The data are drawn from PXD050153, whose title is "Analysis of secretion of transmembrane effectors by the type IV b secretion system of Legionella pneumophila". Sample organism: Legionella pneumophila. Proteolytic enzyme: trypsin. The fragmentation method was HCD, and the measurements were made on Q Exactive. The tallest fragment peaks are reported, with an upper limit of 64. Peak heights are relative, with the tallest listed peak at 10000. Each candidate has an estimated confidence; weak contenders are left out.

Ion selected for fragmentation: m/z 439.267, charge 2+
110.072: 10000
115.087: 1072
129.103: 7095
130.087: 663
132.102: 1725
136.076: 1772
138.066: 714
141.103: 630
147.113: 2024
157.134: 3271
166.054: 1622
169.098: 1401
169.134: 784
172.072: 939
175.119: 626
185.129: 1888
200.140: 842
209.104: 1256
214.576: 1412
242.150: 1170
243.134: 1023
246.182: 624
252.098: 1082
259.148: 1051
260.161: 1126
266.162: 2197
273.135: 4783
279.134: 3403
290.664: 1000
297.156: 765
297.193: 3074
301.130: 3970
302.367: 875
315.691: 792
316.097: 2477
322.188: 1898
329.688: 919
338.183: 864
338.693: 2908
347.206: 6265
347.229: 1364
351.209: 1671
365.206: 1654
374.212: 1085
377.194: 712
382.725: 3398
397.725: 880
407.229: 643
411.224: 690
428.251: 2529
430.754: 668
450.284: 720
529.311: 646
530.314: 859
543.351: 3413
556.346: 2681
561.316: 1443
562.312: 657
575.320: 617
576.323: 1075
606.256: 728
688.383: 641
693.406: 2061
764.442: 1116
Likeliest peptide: LAHKPAQL
Assignment confidence: 0.99
Modifications: none
Chemical formula: C40H68N12O10
Backbone bonds with an ion: 6 of 7
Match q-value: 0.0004
Protein: Lipoprotein-releasing system ATP-binding protein LolD (lolD, Q5ZT78)
Residues: 139-146
Taxon: Legionella pneumophila
Measured neutral mass: 876.519 Da
Stretches of unproven order: P5-A6
Fragment assignments: y1 132.102; y2 260.161; y4 428.251; y5 556.346; y6 693.406; y6++ 347.206; y7 764.442; y7++ 382.725; b2 185.129; b3 322.188; b4 450.284; y2-H2O 242.150; y2-NH3 243.134; y4-NH3 411.224; y6-NH3++ 338.693; y7-NH3++ 374.212; b5-NH3 530.314; b7-NH3++ 365.206; a2 157.134; p-NH3++ 430.754; internal PA-CO 141.103; internal PA 169.098; internal AH 209.104; internal HK 266.162; internal PAQ 297.156; internal KPA 297.193; Imm-H 110.072